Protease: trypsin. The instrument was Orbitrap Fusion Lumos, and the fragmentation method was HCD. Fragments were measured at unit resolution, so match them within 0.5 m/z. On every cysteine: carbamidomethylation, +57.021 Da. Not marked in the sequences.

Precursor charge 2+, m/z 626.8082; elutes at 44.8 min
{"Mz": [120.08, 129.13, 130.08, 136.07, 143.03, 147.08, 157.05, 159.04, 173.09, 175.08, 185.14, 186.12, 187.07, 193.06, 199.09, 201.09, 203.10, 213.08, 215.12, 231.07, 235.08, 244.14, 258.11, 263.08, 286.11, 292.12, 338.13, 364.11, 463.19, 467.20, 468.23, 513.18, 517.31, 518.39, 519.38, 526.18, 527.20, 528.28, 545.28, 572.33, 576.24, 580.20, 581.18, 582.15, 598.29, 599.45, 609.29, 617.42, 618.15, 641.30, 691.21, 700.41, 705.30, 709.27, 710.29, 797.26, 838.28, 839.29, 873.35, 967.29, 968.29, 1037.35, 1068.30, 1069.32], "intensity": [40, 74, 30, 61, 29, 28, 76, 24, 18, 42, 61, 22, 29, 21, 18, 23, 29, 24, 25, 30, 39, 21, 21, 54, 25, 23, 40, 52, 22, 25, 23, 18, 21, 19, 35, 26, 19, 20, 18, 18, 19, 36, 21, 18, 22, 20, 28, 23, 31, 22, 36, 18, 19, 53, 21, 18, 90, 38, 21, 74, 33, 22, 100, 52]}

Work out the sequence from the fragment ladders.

Given a precursor m/z of 626.8082 and a charge of 2+, the neutral mass equals 1251.602 Da.

We read the y series from the C-terminus, starting from water plus a proton (19.018):
y1 175.08: +156.06 = R
y2 338.13: +163.05 = Y
y3 467.20: +129.07 = E
y4 580.20: +113.00 = L/I
y5 709.27: +129.07 = E
y6 838.28: +129.01 = E
y7 967.29: +129.01 = E
y8 1068.30: +101.01 = T
Gap from the last y ion to MH+: 184.31 = a gap that fits A + L/I, or P + S (order open)

b-ion ladder, read starting at the N-terminus, from a single proton (1.007):
b2 185.14: +184.13 = a gap that fits A + L/I, or P + S (order open)
b3 286.11: +100.97 = T

Result: (184.13 Da)TEEELEYR, incomplete where a mass is shown. L is written for L/I.

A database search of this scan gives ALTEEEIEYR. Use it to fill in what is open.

184.13 Da is AL, whose residues add up to 184.121.
Total: 1251.598 Da calculated, 1251.602 Da from the precursor.

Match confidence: 99%
Fragment annotation: {"1068.30": "y8", "838.28": "y6", "157.05": "a2 or y1-H2O", "967.29": "y7", "136.07": "Y immonium", "185.14": "b2", "709.27": "y5", "1069.32": "y8 isotope", "175.08": "y1", "338.13": "y2", "839.29": "y6 isotope", "580.20": "y4", "968.29": "y7 isotope", "526.18": "b5-H2O", "286.11": "b3", "467.20": "y3", "710.29": "y5 isotope", "258.11": "a3"}